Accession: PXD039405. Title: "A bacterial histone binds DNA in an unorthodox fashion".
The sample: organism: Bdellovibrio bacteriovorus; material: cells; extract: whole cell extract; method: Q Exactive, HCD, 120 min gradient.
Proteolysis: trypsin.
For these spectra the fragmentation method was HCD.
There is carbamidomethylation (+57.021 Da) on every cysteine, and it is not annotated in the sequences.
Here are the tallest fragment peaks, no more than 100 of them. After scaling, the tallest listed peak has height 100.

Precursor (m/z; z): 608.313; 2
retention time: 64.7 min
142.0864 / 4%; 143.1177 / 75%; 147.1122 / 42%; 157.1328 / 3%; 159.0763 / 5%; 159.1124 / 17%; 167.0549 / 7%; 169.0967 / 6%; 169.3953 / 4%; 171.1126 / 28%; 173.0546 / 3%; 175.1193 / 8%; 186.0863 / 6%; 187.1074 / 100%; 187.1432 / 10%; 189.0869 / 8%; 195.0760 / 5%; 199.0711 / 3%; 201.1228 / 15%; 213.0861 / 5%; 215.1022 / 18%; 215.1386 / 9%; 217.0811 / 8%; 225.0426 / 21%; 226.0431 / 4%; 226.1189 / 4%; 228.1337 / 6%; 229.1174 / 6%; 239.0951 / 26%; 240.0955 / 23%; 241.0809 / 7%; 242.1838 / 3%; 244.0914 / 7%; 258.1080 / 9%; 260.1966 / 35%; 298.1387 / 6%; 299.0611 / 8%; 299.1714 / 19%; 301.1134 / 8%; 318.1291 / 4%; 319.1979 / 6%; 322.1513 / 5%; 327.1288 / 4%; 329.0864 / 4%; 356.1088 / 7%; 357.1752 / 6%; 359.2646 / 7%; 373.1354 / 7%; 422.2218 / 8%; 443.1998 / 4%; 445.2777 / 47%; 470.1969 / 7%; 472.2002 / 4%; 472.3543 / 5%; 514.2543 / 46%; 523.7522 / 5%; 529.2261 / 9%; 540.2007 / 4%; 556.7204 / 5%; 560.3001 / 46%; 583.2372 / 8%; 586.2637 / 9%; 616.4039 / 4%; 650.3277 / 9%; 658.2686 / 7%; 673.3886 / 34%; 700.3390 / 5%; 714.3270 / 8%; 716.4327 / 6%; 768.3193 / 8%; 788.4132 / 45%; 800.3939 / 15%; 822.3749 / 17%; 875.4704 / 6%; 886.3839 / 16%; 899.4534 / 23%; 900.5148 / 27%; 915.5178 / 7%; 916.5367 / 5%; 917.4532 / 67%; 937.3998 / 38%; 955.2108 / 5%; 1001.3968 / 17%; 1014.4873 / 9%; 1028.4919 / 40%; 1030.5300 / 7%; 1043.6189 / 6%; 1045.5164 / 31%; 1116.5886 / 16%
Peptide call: AVQEDLDGQIK [99%]
Modifications: none | Theoretical neutral mass: 1214.6143 Da | Bond coverage: 8 of 10 | Species: Bdellovibrio bacteriovorus | Precursor neutral mass: 1214.611 Da | Residues whose order the peaks leave open: A1-V2, G8-Q9
Labelled peaks: 143.1177 [a2+], 917.4532 [y8+], 445.2777 [y4+], 560.3001 [y5+], 514.2543 [y9-H2O++], 788.4132 [y7+], 147.1122 [y1+], 1028.4919 [y9-NH3+], 260.1966 [y2+], 673.3886 [y6+], 1045.5164 [y9+], 171.1126 [b2+], 899.4534 [y8-H2O+], 240.0955 [int. QE-H2O], 299.1714 [b3+], 201.1228 [int. DL-CO], 258.1080 [int. QE], 301.1134 [int. DGQ], 373.1354 [int. QED], 228.1337 [int. VQ], 186.0863 [int. GQ], 229.1174 [int. DL], 357.1752 [int. VQE], 472.2002 [int. VQED], 242.1838 [y2-H2O+], 173.0546 [int. DG]